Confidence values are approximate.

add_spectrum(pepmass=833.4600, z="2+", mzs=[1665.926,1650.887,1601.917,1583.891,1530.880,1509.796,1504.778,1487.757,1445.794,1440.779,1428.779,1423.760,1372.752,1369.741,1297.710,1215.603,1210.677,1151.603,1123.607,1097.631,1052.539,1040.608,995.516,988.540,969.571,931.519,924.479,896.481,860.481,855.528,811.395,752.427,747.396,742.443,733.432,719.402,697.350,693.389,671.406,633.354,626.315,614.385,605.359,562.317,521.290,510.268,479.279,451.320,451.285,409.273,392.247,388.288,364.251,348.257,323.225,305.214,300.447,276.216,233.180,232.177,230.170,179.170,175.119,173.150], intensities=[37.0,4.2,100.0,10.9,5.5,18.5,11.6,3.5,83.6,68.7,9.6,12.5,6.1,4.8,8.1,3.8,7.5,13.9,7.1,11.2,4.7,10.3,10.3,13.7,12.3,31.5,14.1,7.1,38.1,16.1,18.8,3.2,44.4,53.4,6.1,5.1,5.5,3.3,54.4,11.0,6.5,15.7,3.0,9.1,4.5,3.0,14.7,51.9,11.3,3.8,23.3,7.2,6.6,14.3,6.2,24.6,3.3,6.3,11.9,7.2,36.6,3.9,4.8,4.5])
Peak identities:
- y1 +K[TMTpro], 451.320
- y2 +Y, 614.385
- y3 +G, 671.406
- y4 +A, 742.443
- y5 +I, 855.528
- y6 +N, 969.571
- y7 +A, 1040.608
- b1 +[TMTpro]-S, 392.247
- b2 +S, 479.279
- b3 +M[Oxidation], 626.315
- b4 +A, 697.350
- b5 +N, 811.395
- b6 +I, 924.479
- b7 +A, 995.516
- b8 +G, 1052.539
- b9 +Y, 1215.603
- y9-64, 1210.677
- b3-64, 562.317
- b4-64, 633.354
- b5-64, 747.396
- b6-64, 860.481
- b7-64, 931.519
- b8-64, 988.540
- b9-64, 1151.603
- a1, 364.251
- a2, 451.285
- a6, 896.481
- precursor, 1665.926
- intact tag, 305.214
Assignment: [TMTpro]-SSM[Oxidation]ANIAGYK[TMTpro]
ID confidence: secure, 99%
Alternative assignments: none in contention
Formula: C60[13C]14H122N14[15N]4O22S; Calculated monoisotopic mass: 1664.9053 Da; Error: +0.1 ppm; Share of listed intensity explained: 53%; Protein: NAD(P) transhydrogenase, mitochondrial (NNT, Q13423); Position in protein: 193-202; Peptide ends: one end was not made by the enzyme

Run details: Organism: Homo sapiens. Heart tissue reduced/alkylated (TCEP, chloroacetamide), SP3 Lys-C/trypsin digestion, TiO2 then Fe-NTA phosphopeptide enrichment, TMTpro labelling, high-pH reversed-phase fractionation into 12 fractions, nanoLC C18 on Q Exactive HF-X, DDA top15 HCD. Protease: trypsin. Data acquired on Q Exactive HF-X. Fragments with a clear isotope pattern were recalculated as singly charged ions.